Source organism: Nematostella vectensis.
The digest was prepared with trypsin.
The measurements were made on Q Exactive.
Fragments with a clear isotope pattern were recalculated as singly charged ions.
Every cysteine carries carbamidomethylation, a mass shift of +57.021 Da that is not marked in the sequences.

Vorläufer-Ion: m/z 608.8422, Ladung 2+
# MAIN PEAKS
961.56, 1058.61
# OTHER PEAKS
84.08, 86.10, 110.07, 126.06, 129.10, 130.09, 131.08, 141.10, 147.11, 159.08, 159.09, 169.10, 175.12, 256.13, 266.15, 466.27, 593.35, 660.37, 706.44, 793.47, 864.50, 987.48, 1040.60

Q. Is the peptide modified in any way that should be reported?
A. No.

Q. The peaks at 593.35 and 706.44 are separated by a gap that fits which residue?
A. That is a gap of 113.09, so it matches leucine or isoleucine (L/I) (residue mass 113.08).

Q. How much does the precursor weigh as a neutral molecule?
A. Multiplying (m/z − 1.00728) by 2 gives a neutral mass of 1215.670 Da.

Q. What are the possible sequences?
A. SAPPASLPHALR, 99%

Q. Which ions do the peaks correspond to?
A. 86.10: imm. L/I | 110.07: imm. H | 131.08: a2 | 141.10: internal-AP-CO | 159.08: b2 | 169.10: internal-AP | 175.12: y1 | 256.13: b3 | 266.15: internal-APP | 466.27: internal-PPASL | 593.35: y5 | 706.44: y6 | 793.47: y7 | 864.50: y8 | 961.56: y9 | 1040.60: y10-H2O | 1058.61: y10

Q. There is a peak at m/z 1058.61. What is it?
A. m/z 1058.61: y10, the last 10 residues (PPASLPHALR), charge 1+.

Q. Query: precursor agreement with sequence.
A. Error in ppm: -2.1 (calculated m/z 608.8435).

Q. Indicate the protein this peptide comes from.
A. Elongation factor 1 beta central acidic region eukaryote domain-containing protein (NEMVEDRAFT_v1g173281, A7SQR0), residues 43 to 54.

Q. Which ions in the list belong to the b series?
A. b2 and b3.